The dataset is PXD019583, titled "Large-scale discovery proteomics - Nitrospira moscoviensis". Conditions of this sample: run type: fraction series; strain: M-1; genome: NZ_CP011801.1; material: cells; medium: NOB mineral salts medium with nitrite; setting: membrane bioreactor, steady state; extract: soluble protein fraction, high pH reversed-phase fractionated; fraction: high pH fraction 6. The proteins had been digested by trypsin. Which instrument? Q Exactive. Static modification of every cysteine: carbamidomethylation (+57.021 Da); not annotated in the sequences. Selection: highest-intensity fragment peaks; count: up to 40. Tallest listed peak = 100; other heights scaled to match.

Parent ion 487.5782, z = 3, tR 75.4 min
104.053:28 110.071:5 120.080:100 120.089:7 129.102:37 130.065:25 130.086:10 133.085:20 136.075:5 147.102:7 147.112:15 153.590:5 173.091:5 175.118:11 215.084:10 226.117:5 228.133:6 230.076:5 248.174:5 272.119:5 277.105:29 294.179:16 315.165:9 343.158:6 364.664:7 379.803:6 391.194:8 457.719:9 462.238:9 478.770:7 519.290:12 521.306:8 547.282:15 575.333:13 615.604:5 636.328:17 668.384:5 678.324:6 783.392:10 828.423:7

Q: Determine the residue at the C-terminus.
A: K (lysine).

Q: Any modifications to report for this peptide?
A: Yes, the peptide carries deamidation on N8.

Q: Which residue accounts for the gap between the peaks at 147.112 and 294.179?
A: The gap is 147.067, which matches phenylalanine (F), residue mass 147.068.

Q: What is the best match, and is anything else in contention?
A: KFDGVMFN(+0.98)GGIFK [99%]

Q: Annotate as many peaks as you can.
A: immonium M = 104.053; immonium F = 120.080; y1-H2O = 129.102; y1-NH3 = 130.086; y1 = 147.112; int. GGI = 228.133; int. N(+0.98)GG = 230.076; a2 = 248.174; int. DGV = 272.119; y2 = 294.179; int. N(+0.98)GGI = 343.158; b3 = 391.194; y8²⁺ = 457.719; a5 = 519.290; y5 = 521.306; b5 = 547.282; y6 = 636.328; b6 = 678.324; y7 = 783.392

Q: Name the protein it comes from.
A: Copper-containing nitrite reductase (NITMOv2_3200, A0A0K2GFH4), residues 184 to 196.